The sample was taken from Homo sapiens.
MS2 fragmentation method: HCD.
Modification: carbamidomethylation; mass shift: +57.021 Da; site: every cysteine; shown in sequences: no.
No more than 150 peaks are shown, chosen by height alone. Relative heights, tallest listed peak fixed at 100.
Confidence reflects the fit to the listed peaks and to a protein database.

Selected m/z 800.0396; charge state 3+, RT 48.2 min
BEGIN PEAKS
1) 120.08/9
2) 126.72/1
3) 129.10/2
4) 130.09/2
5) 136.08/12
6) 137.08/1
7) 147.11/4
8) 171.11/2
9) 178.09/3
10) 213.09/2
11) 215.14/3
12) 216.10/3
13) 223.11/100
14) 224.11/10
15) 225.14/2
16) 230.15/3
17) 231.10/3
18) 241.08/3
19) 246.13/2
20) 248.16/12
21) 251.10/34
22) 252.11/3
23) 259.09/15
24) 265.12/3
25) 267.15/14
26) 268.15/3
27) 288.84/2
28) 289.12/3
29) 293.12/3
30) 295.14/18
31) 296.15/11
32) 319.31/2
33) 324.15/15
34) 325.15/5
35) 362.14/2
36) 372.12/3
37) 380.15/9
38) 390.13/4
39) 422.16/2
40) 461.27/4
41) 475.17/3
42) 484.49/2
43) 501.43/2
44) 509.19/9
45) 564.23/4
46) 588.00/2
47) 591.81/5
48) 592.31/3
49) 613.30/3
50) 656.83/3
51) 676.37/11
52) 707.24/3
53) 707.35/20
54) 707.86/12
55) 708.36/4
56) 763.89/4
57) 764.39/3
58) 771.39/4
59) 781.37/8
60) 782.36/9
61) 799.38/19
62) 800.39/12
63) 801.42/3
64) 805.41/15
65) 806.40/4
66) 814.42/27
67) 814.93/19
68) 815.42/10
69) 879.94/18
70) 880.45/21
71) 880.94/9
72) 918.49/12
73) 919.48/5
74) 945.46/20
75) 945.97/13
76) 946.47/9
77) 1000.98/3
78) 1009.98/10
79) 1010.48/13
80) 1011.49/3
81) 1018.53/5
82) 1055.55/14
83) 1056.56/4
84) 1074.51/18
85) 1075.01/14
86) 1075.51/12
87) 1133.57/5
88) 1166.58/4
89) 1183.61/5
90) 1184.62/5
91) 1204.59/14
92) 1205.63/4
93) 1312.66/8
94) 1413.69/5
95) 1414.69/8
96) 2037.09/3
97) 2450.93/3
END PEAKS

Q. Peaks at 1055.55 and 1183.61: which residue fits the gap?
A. The distance between the peaks is 128.06, which fits the residue mass of glutamine (Q), 128.06.

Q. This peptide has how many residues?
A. Peptide length = 20 residues.

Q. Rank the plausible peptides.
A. SYEEMMTLTEQHLESQNVTK
How sure: 99%

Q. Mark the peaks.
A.
m/z 223.11: a_2
m/z 251.10: b_2
m/z 814.42: y_14++
m/z 880.45: y_15++ isotope
m/z 707.35: y_12++
m/z 945.46: y_16++
m/z 814.93: y_14++ isotope
m/z 1074.51: y_18++
m/z 879.94: y_15++
m/z 259.09: internal EE
m/z 805.41: y_7
m/z 1075.01: y_18++ isotope
m/z 1055.55: y_9
m/z 1010.48: y_17++ isotope
m/z 945.97: y_16++ isotope
m/z 707.86: y_12++ isotope
m/z 136.08: immonium Y
m/z 248.16: y_2
m/z 1075.51: y_18++ 2nd isotope
m/z 918.49: y_8
m/z 676.37: y_6
m/z 224.11: a_2 isotope
m/z 1009.98: y_17++
m/z 380.15: b_3
m/z 880.94: y_15++ 2nd isotope
m/z 509.19: b_4
m/z 946.47: y_16++ 2nd isotope
m/z 1414.69: y_12 isotope
m/z 1312.66: y_11
m/z 1413.69: y_12
m/z 1183.61: y_10
m/z 1184.62: y_10 isotope
m/z 763.89: y_13++
m/z 708.36: y_12++ 2nd isotope
m/z 1056.56: y_9 isotope
m/z 147.11: y_1
m/z 1166.58: y_10-NH3
m/z 390.13: internal EEM
m/z 461.27: y_4
m/z 656.83: y_11++
m/z 1000.98: y_17-H2O++
m/z 372.12: internal EEM-H2O
m/z 293.12: internal YE
m/z 764.39: y_13++ isotope
m/z 216.10: internal SQ
m/z 252.11: b_2 isotope
m/z 230.15: y_2-H2O
m/z 241.08: internal EE-H2O
m/z 265.12: internal YE-CO
m/z 215.14: internal TL
m/z 231.10: internal TE
m/z 422.16: internal YEE
m/z 362.14: b_3-H2O
m/z 130.09: y_1-NH3
m/z 213.09: internal TE-H2O
m/z 129.10: y_1-H2O
m/z 137.08: immonium Y isotope

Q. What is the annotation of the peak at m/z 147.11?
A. m/z 147.11 is due to y_1, that is, the last residue (K), charge 1+.

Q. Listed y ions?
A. y1, y2, y4, y6, y7, y8, y9, y10, y11, y12, y13, y14, y15, y16, y17 and y18.

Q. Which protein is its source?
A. Protein Smaug homolog 2 (SAMD4B, Q5PRF9), residues 324 to 343.

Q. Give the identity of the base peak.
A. Ion a_2 is the peak at m/z 223.11: the first 2 residues (SY), charge 1+, minus CO.